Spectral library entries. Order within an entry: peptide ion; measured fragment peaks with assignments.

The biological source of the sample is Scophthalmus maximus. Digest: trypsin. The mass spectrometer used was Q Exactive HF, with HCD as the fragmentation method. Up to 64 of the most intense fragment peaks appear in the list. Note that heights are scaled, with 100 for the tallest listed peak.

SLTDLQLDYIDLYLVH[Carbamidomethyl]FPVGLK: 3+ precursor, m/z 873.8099
120.081 15 <Imm-F>
129.102 8 <y1-H2O>
130.086 6 <y1-NH3>
136.076 17 <Imm-Y>
147.113 10 <y1>
173.129 100 <a2>
201.124 66 <b2>
217.082 14 <int TD>
229.119 8 <int DL>
242.150 17 <int LQ>
279.098 5 <int DY>
284.161 8 <b3-H2O>
302.171 12 <b3>
317.219 11 <y3>
330.165 13 <int LTD>
357.178 12 <int DLQ>
392.182 9 <int LDY>
399.187 16 <b4-H2O>
417.196 24 <b4>
458.223 10 <int TDLQ>
484.274 5
502.286 9 <a5>
512.273 9 <b5-H2O>
513.344 23 <y5>
520.237 6
530.283 10 <b5>
620.296 9
640.336 7 <b6-H2O>
658.341 6 <b6>
660.412 21 <y6>
671.901 9 <y11++>
729.415 12 <y12++>
753.415 6 <b7-H2O>
785.954 10 <y13++>
854.490 33 <y7>
865.438 5
867.494 15 <y14++>
867.791 7
867.966 26
909.445 6
924.999 41 <y15++>
953.555 22 <y8>
981.543 51 <y16++>
1022.523 12
1036.563 11 <y17-H2O++>
1037.059 25 <y17-NH3++>
1038.552 6
1045.576 23 <y17++>
1046.075 36 <y17++ 13C>
1046.561 20
1066.642 19 <y9>
1102.125 14 <y18++>
1102.609 21
1146.596 6
1159.623 10 <y19++>
1190.582 5
1210.148 16 <y20++>
1210.647 29 <y20++ 13C>
1229.699 24 <y10>
1342.790 8 <y11>
1343.813 7
1457.823 25 <y12>
1570.902 11 <y13>
1849.972 7
Confidence: highly likely

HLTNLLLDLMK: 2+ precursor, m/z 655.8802
110.062 4
110.071 81 <Imm-H>
117.847 5
120.081 16
129.102 21 <y1-H2O>
130.087 15 <y1-NH3>
136.076 7
138.066 7
143.118 3
147.113 36 <y1>
157.133 3
159.092 8
173.129 4
175.119 4
178.134 5
187.144 5 <int LT-CO>
189.087 3
201.124 4 <int LD-CO>
215.139 6 <int LT>
217.082 3
223.155 71 <a2>
225.965 5
229.119 6 <int LD>
243.136 4
251.150 100 <b2>
260.142 4 <y2-H2O>
278.154 22 <y2>
290.161 7
329.183 7 <int LTN>
342.204 5 <int LLD>
346.708 7 <b6++>
352.198 5 <b3>
391.238 16 <y3>
403.251 5 <b7++>
442.265 5 <int LTNL>
460.762 3 <b8++>
466.244 4 <b4>
506.265 13 <y4>
555.351 4
579.326 17 <b5>
619.349 14 <y5>
646.874 34 <precursor-H2O++>
647.868 6
670.377 10
692.411 17 <b6>
732.432 12 <y6>
766.437 3
783.458 5
805.496 8 <b7>
845.522 8 <y7>
902.495 6
909.615 6
920.521 40 <b8>
957.557 5
959.561 13 <y8>
960.552 5
1015.594 3 <b9-H2O>
1016.607 4
1033.606 23 <b9>
1042.600 6 <y9-H2O>
1060.608 97 <y9>
1155.696 4
1164.648 8 <b10>
1173.687 33 <y10>
Confidence: almost certain

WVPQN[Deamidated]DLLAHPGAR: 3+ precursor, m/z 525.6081
110.071 62 <Imm-H>
115.087 15
120.081 20
129.102 34
130.065 27
130.086 16
136.076 10
141.102 31
143.118 11
147.113 24
159.092 21 <Imm-W>
169.097 44
175.119 18 <y1>
185.165 13
186.128 21
187.088 10
198.124 15 <int PQ-CO>
213.139 8
213.161 10
226.119 34 <int PQ>
241.134 35
258.161 100 <a2>
268.166 16
275.172 11
286.155 19 <b2>
400.230 64 <y4>
411.211 21
424.882 11
425.211 35
430.557 83 <y12+++>
432.752 10
456.175 13 <int PQN[Deamidated]D>
469.766 8
476.268 8
481.747 10
532.777 29 <y10++>
537.289 18 <y5>
587.802 12 <y11-H2O++>
588.298 30 <b10++>
596.808 13 <y11++>
597.319 13
598.302 10
608.331 29 <y6>
614.352 62
627.817 9 <b11-H2O++>
636.334 8 <y12-H2O++>
645.332 66 <y12++>
654.841 22
655.352 12
682.347 10
695.353 11
704.377 24 <y7-NH3>
721.417 8 <y7>
722.418 9
727.438 15
739.896 31
753.380 11
794.396 8
834.495 14 <y8>
849.422 9
890.440 13
949.514 9 <y9>
962.506 9
1064.546 45 <y10>
Confidence: almost certain

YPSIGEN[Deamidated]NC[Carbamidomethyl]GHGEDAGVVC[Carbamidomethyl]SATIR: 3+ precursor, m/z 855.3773
110.071 9 <Imm-H>
116.941 5
136.076 42 <Imm-Y>
157.097 6 <int GV>
167.080 5 <int PS-H2O>
173.129 11
175.119 10 <y1>
185.092 15 <int PS>
233.129 33 <a2>
261.123 27 <b2>
280.166 8 <int PSI-H2O>
298.177 6 <int PSI>
330.145 15 <b3-H2O>
348.156 24 <b3>
415.234 5
433.244 9 <a4>
443.228 13 <b4-H2O>
461.238 7 <b4>
547.322 12 <y5>
601.750 8
615.744 8 <b11++>
644.257 5 <b12++>
684.759 8
707.351 35 <y6>
708.780 9 <b13++>
709.291 5
736.354 7 <y14++>
748.787 5
766.292 14 <b14++>
770.249 6
795.022 8
798.324 7
800.728 10
801.026 70 <y23+++>
801.672 36
802.305 7
806.419 45 <y7>
830.324 9 <b16++>
844.876 7 <y16++>
849.376 13 <precursor-H2O+++>
865.860 6
879.858 9 <b17++>
901.902 10 <y17++>
905.489 9 <y8>
929.379 4 <b18++>
959.417 16 <y18++>
962.509 29 <y9>
1023.937 11 <y19++>
1033.549 26 <y10>
1043.446 9 <y20-H2O++>
1051.999 15
1052.451 100 <y20++>
1053.929 19
1071.344 5
1100.487 6 <y21-NH3++>
1108.522 5
1108.995 28 <y21++>
1143.505 9 <y22-H2O++>
1148.571 19 <y11>
1152.031 10
1152.506 69 <y22++>
1201.028 14 <y23++>
1277.620 8 <y12>
1334.638 31 <y13>
Confidence: highly likely
Could also be: YPSIGENN[Deamidated]C[Carbamidomethyl]GHGEDAGVVC[Carbamidomethyl]SATIR (less likely)

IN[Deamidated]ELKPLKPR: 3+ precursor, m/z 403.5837
110.071 12
115.087 26
120.081 11
129.066 4
129.102 84
130.086 9
136.075 6
143.081 15
143.118 11
144.066 18
147.113 18
159.092 28
171.113 4
173.129 23
175.119 20 <y1>
183.113 11
189.087 27
199.180 13
200.140 4
201.123 26 <a2>
215.138 4
217.083 11
229.118 11 <b2>
242.186 12
245.077 20
247.108 7
260.197 5
272.173 9 <y2>
286.645 14
291.175 14
304.161 12
305.705 8 <y5++>
323.189 5
358.162 8 <b3>
369.754 10 <y6++>
387.169 5
392.173 5
400.266 4 <y3>
407.263 6
426.297 8 <y7++>
472.562 4
481.811 13 <y8-H2O++>
490.817 11 <y8++>
493.219 19
493.897 6
513.354 4 <y4>
518.294 4
535.319 7
539.326 4 <y9-H2O++>
539.819 8 <y9-NH3++>
542.245 6
548.330 100 <y9++>
581.339 23 <b5-H2O>
589.309 54
606.299 42
610.403 96 <y5>
634.349 5
645.374 4
646.359 16
663.383 20
675.314 6
693.334 62
734.421 12
738.497 11 <y6>
Confidence: almost certain